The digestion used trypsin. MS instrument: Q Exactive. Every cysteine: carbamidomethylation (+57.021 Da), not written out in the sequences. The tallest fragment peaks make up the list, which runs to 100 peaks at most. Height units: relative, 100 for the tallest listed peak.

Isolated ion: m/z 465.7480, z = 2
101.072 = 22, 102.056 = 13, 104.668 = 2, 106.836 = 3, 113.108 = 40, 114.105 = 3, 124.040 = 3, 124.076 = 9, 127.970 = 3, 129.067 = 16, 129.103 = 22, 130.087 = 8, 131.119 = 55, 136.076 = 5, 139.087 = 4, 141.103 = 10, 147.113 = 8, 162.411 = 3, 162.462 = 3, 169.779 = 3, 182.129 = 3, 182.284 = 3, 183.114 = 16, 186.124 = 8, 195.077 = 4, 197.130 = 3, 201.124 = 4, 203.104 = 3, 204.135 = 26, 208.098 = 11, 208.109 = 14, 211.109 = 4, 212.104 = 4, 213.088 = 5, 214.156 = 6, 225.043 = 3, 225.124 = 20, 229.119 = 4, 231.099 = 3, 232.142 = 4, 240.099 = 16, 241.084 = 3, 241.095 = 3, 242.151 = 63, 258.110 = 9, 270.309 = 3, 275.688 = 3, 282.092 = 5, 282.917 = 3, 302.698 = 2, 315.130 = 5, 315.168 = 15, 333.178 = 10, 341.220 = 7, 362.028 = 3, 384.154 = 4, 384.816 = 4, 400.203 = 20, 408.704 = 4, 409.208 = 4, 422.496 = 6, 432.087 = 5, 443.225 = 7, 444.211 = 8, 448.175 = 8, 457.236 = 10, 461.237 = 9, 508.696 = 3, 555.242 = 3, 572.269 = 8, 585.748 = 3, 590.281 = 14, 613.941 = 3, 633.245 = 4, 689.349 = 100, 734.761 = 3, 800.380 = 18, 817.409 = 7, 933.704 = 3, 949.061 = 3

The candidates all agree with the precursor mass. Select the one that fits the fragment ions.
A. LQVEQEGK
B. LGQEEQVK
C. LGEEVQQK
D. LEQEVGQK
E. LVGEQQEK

The answer is LQVEQEGK, option A. Matched b and y ions per candidate: 10 for A, 3 for B, 3 for C, 3 for D and 3 for E.

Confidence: confident, 99%
Assignments: 101.072 immonium Q, 102.056 immonium E, 129.103 y1-H2O, 130.087 y1-NH3, 147.113 y1, 186.124 y2-H2O, 201.124 internal-VE-CO, 204.135 y2, 211.109 internal-VE-H2O, 214.156 a2, 225.124 b2-NH3, 229.119 internal-VE, 240.099 internal-EQ-H2O, 242.151 b2, 258.110 internal-EQ, 315.130 internal-QEG, 315.168 y3-H2O, 333.178 y3, 341.220 b3, 400.203 y7-H2O^2, 409.208 y7^2, 443.225 y4-H2O, 444.211 y4-NH3, 457.236 parent-NH3^2, 461.237 y4, 572.269 y5-H2O, 590.281 y5, 689.349 y6, 800.380 y7-NH3, 817.409 y7